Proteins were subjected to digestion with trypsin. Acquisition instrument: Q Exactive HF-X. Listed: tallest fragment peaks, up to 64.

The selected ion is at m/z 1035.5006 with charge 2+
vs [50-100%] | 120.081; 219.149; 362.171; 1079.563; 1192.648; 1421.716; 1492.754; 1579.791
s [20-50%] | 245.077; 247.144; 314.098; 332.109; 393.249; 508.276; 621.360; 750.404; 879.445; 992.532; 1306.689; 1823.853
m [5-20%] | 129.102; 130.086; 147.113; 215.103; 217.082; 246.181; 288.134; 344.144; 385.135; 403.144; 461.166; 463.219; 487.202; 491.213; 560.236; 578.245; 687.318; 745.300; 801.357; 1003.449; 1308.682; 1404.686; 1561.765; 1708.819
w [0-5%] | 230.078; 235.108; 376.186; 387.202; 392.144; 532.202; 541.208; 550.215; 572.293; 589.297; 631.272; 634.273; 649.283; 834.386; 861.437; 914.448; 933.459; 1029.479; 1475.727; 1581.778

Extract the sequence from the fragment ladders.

Converting the precursor at m/z 1035.5006 (2+) to neutral mass gives 2068.987 Da.

y ladder, read from the C-terminal end, beginning with water plus a proton (19.018):
y1 147.113: +128.095 = K
y2 246.181: +99.068 = V
y3 393.249: +147.068 = F
y4 508.276: +115.027 = D
y5 621.360: +113.084 = L/I
y6 750.404: +129.044 = E
y7 879.445: +129.041 = E
y8 992.532: +113.087 = L/I
y9 1079.563: +87.031 = S
y10 1192.648: +113.085 = L/I
y11 1306.689: +114.041 = N
y12 1421.716: +115.027 = maybe D
y13 1492.754: +71.038 = A
y14 1579.791: +87.037 = S
y15 1708.819: +129.028 = E
y16 1823.853: +115.034 = D
Gap between the last y ion and the whole peptide (MH+): 246.14 = a gap that fits F + V (order open)

In the b series, reading runs from the N-terminus and begins at a proton (1.007):
b2 247.144: +246.137 = a gap that fits F + V (order open)
b3 362.171: +115.027 = D
b4 491.213: +129.042 = E
b5 578.245: +87.032 = S
b6 649.283: +71.038 = A

What the steps support is <gap 246.137>DESA<gap 115.027>NLSLEELDFVK; they leave the rest open. Each L may be isoleucine.

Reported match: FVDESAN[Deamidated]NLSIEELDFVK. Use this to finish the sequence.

246.137 = FV (calculated 246.137)
115.027 = N[Deamidated] (calculated 115.027)
Calculated mass 2068.984 Da; observed 2068.987 Da.

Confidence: fairly confident
Assigned peaks: 147.113 = y1 | 246.181 = y2 | 393.249 = y3 | 508.276 = y4 | 621.360 = y5 | 750.404 = y6 | 879.445 = y7 | 992.532 = y8 | 1079.563 = y9 | 1192.648 = y10 | 1306.689 = y11 | 1421.716 = y12 | 1492.754 = y13 | 1579.791 = y14 | 1708.819 = y15 | 1823.853 = y16 | 247.144 = b2 | 362.171 = b3 | 491.213 = b4 | 578.245 = b5 | 649.283 = b6 | 129.102 = y1-H2O | 130.086 = y1-NH3 | 861.437 = y7-H2O | 1404.686 = y12-NH3 | 1475.727 = y13-NH3 | 1561.765 = y14-H2O | 560.236 = b5-H2O | 631.272 = b6-H2O | 219.149 = a2 | 463.219 = a4 | 215.103 = int(VD) | 217.082 = int(ES) | 230.078 = int(N[Deamidated]N) | 245.077 = int(DE) | 314.098 = int(DES-H2O) | 332.109 = int(DES) | 344.144 = int(VDE) | 376.186 = int(LDF) | 403.144 = int(DESA) | 487.202 = int(EELD) | 120.081 = imm. F